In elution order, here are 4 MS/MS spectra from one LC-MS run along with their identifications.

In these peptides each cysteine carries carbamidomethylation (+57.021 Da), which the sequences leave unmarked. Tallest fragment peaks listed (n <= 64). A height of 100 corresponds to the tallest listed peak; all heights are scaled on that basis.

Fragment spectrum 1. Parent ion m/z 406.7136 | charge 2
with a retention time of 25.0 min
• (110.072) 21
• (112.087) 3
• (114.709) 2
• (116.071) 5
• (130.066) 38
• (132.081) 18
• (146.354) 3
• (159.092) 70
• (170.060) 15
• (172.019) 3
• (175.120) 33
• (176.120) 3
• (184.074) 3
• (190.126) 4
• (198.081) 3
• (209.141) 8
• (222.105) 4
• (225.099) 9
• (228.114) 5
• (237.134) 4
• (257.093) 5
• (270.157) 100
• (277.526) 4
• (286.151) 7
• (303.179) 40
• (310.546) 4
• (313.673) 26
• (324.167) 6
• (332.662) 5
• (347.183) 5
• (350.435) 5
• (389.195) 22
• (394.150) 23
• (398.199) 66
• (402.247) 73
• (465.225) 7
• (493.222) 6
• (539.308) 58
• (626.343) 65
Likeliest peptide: WSHVQR
How sure: high, 99%
Modified residues: none
Chemical formula: C36H53N13O9
Protein match: RUN and FYVE domain-containing protein 4 (RUFY4, Q6ZNE9)
Location: 339-344
Annotated peaks:
110.072 imm H
112.087 imm R-NH3
159.092 imm W
175.120 y1
209.141 int. HV-CO
225.099 int. SH
237.134 int. HV
270.157 y4(2+)
286.151 y2-NH3
303.179 y2
313.673 y5(2+)
324.167 int. SHV
398.199 p-NH3(2+)
402.247 y3
539.308 y4
626.343 y5

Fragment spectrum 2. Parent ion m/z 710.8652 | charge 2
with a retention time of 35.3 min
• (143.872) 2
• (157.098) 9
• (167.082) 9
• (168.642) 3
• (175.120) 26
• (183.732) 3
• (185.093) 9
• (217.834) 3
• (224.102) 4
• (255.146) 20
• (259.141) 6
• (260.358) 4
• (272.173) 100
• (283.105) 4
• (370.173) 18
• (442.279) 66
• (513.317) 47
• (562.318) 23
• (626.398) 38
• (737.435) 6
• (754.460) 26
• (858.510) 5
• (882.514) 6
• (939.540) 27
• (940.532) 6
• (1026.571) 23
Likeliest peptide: [-17.0265]-QDAPSGQQLAGLPR
How sure: high, 99%
Modified residues: cyclisation to pyroglutamate on the N-terminus
Chemical formula: C60H97N19O21
Protein match: RUN and FYVE domain-containing protein 4 (RUFY4, Q6ZNE9)
Location: 225-238
Annotated peaks:
157.098 int. PS-CO
167.082 int. PS-H2O
175.120 y1
185.093 int. PS
255.146 y2-NH3
272.173 y2
370.173 int. PSGQ
442.279 y4
513.317 y5
562.318 y11(2+)
626.398 y6
737.435 y7-NH3
754.460 y7
882.514 y8
939.540 y9
1026.571 y10

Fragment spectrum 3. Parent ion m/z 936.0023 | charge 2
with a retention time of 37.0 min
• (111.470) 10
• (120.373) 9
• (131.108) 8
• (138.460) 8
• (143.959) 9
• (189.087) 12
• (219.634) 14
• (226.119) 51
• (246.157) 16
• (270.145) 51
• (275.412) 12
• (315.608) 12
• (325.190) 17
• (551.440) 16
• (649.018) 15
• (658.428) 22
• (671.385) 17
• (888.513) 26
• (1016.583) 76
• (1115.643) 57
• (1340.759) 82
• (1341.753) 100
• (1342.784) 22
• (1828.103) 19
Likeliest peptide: STVENPQVQTEVTLVAR
How sure: fairly high, 90%
Modified residues: none
Chemical formula: C79H135N23O29
Protein match: RUN and FYVE domain-containing protein 4 (RUFY4, Q6ZNE9)
Location: 386-402
Annotated peaks:
189.087 b2
226.119 int. PQ
246.157 y2
270.145 b3-H2O
325.190 int. PQV
658.428 y6
888.513 y8
1016.583 y9
1115.643 y10
1340.759 y12
1341.753 y12 isotope

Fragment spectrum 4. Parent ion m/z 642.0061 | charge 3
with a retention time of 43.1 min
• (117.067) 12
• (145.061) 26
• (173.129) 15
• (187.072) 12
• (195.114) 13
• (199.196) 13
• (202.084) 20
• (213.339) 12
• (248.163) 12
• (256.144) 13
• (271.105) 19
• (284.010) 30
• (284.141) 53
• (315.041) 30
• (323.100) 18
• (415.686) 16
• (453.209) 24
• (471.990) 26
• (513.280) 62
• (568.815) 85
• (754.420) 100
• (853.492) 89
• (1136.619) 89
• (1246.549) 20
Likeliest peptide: SGGSSILGEPWVLQGHATK
How sure: fairly high, 90%
Modified residues: none
Chemical formula: C85H134N24O27
Protein match: RUN and FYVE domain-containing protein 4 (RUFY4, Q6ZNE9)
Location: 365-383
Annotated peaks:
117.067 a2
145.061 b2
187.072 int. GE
202.084 b3
248.163 y2
256.144 int. PW-CO
271.105 b4-H2O
284.141 int. PW
513.280 y5
568.815 y10(2+)
754.420 y7
853.492 y8
1136.619 y10

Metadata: Derived from Homo sapiens. Fragmentation method: HCD.